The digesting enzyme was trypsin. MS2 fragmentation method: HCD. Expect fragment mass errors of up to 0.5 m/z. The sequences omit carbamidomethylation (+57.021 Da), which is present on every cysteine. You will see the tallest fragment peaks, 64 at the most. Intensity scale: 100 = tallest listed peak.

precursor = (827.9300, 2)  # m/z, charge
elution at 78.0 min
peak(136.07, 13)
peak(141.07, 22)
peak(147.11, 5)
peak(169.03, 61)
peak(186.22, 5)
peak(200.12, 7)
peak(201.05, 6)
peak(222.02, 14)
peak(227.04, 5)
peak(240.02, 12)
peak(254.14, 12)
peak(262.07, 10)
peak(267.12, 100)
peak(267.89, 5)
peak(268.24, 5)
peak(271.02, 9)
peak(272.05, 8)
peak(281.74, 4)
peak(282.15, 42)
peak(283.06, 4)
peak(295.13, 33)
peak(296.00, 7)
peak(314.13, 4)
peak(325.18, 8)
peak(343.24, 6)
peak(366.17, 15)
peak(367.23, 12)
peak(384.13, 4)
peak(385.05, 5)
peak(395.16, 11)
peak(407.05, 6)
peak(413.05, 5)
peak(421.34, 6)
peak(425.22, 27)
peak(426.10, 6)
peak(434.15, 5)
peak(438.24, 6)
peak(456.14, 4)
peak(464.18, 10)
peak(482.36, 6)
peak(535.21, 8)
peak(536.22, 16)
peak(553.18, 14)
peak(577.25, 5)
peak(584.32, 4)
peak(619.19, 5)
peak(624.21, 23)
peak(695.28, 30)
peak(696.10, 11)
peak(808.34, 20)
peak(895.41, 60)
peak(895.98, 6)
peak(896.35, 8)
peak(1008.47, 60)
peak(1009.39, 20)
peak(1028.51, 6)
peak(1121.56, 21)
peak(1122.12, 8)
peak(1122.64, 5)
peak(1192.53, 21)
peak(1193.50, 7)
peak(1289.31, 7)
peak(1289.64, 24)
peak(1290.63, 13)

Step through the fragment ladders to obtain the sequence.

Given a precursor m/z of 827.9300 and a charge of 2+, the neutral mass equals 1653.845 Da.

The y series goes from the C-terminus, and its starting value is water plus a proton (19.018):
y1 147.11: +128.09 = K/Q
y2 262.07: +114.96 = D
y3 425.22: +163.15 = Y
y4 553.18: +127.96 = K/Q
y5 624.21: +71.03 = A
y6 695.28: +71.07 = A
y7 808.34: +113.06 = L/I
y8 895.41: +87.07 = S
y9 1008.47: +113.06 = L/I
y10 1121.56: +113.09 = L/I
y11 1192.53: +70.97 = A
y12 1289.64: +97.11 = P
From the end of the y ladder to the whole peptide (MH+): 365.21 = a gap, not read here

Stepping through the b ions from the N-terminus, beginning from a proton (1.007):
b2 295.13: +294.12 = a gap consistent with F + F, or F + M(+15.99), or M + Y, or M(+15.99) + M(+15.99)
b3 366.17: +71.04 = A

Together the steps give [294.12 Da]APALLSLAA(K/Q)YD(K/Q), with each open stretch written as its mass. L stands for leucine or isoleucine, which have the same mass.

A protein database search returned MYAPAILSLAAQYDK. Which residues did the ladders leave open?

294.12 Da is MY, whose residues add up to 294.104.
The peptide's calculated mass is 1653.844 Da.

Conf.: almost certain
Fragment ions: 136.07 -> immonium Y | 147.11 -> y(1) | 262.07 -> y(2) | 267.12 -> a(2) | 295.13 -> b(2) | 366.17 -> b(3) | 407.05 -> y(3)-18 | 425.22 -> y(3) | 426.10 -> y(3) isotope | 535.21 -> y(4)-18 | 536.22 -> y(4)-17 | 553.18 -> y(4) | 619.19 -> a(6) | 624.21 -> y(5) | 695.28 -> y(6) | 696.10 -> y(6) isotope | 808.34 -> y(7) | 895.41 -> y(8) | 1008.47 -> y(9) | 1009.39 -> y(9) isotope | 1121.56 -> y(10) | 1192.53 -> y(11) | 1193.50 -> y(11) isotope | 1289.64 -> y(12) | 1290.63 -> y(12) isotope